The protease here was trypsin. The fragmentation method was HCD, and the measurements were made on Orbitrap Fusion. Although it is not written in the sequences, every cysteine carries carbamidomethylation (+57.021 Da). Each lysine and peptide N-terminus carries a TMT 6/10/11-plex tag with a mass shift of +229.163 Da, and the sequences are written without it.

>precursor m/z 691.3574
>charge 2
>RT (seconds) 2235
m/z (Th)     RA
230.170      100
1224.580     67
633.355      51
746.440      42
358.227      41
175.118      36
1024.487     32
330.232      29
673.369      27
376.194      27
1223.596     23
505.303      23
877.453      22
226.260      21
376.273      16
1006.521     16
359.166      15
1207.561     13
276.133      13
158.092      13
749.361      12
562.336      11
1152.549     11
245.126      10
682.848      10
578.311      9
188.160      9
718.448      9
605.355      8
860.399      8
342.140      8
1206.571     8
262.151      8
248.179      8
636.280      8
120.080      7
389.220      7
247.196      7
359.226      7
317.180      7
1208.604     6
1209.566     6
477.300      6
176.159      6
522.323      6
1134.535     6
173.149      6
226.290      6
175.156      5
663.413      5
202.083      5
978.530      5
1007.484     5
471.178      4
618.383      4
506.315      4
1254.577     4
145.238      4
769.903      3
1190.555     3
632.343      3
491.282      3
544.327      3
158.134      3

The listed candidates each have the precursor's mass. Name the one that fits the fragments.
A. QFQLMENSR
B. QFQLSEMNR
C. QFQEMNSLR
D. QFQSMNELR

A, peptide QFQLMENSR. Per candidate, the matched b and y ions number 10 for A, 8 for B, 7 for C and 6 for D.

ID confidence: 99%
Peaks accounted for: 175.118 y1, 262.151 y2, 376.194 y3, 636.280 y5, 749.361 y6, 1024.487 y8, 358.227 b1, 633.355 b3, 746.440 b4, 1006.521 b6, 158.092 y1-NH3, 245.126 y2-NH3, 359.166 y3-NH3, 860.399 y7-NH3, 330.232 a1, 477.300 a2, 605.355 a3, 718.448 a4, 978.530 a6, 682.848 prec-NH3(2+), 202.083 NS internal, 276.133 FQ internal, 389.220 FQL internal, 120.080 immonium F, 230.170 intact tag